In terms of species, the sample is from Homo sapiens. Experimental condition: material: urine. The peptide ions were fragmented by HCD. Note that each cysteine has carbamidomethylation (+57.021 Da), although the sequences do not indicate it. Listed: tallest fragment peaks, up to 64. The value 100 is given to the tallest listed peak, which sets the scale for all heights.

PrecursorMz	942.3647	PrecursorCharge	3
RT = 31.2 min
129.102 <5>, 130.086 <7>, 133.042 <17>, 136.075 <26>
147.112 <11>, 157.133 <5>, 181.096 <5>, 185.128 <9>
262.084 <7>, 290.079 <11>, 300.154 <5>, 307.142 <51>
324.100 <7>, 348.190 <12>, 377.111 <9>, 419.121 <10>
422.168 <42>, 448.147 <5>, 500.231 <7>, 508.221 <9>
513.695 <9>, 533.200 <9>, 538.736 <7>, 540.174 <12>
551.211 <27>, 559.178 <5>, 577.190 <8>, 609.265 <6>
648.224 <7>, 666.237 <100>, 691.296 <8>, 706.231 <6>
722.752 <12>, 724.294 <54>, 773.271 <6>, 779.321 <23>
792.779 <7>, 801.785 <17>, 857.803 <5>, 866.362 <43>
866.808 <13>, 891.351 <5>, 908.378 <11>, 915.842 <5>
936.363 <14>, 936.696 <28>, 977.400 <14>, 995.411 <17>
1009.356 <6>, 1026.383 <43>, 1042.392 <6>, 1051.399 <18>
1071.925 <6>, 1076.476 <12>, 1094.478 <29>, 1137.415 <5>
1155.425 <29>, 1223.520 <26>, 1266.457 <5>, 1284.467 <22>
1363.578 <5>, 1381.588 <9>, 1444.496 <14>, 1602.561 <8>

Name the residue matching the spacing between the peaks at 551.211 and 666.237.
With a residue mass of 115.027, aspartate (D) matches the gap of 115.026.

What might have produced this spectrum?
#1 LAYCTDPSSVEGTCEECSIDEDCK (confidence 99%)

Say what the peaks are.
129.102: y1-H2O+, 130.086: y1-NH3+, 133.042: imm. C(cam), 136.075: imm. Y, 147.112: y1+, 157.133: a2+, 185.128: b2+, 262.084: internal-CT, 290.079: internal-CE, 307.142: y2+, 324.100: internal-YC, 348.190: b3+, 377.111: internal-CTD, 419.121: internal-CEE, 422.168: y3+, 448.147: internal-EGTC, 500.231: internal-PSSVE, 508.221: b4+, 513.695: y8++, 533.200: y4-H2O+, 540.174: internal-YCTD, 551.211: y4+, 609.265: b5+, 648.224: y5-H2O+, 666.237: y5+, 722.752: y11++, 724.294: b6+, 773.271: y12++, 779.321: y6+, 792.779: y13-H2O++, 801.785: y13++, 908.378: b8+, 915.842: y15++, 936.363: p-H2O+++, 936.696: p-NH3+++, 977.400: b9-H2O+, 995.411: b9+, 1009.356: y8-NH3+, 1026.383: y8+, 1042.392: y18-H2O++, 1051.399: y18++, 1076.476: b10-H2O+, 1094.478: b10+, 1137.415: y9-H2O+, 1155.425: y9+, 1223.520: b11+, 1266.457: y10-H2O+, 1284.467: y10+, 1363.578: b13-H2O+, 1381.588: b13+, 1444.496: y11+, 1602.561: y13+

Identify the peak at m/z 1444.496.
Peak m/z 1444.496 -> y11+: the last 11 residues (CEECSIDEDCK), charge 1+.

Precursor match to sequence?
By calculation the m/z is 942.3679, which means an error of -3.4 ppm.

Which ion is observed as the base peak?
m/z 666.237 is labelled y5+, which refers to the last 5 residues (DEDCK), charge 1+.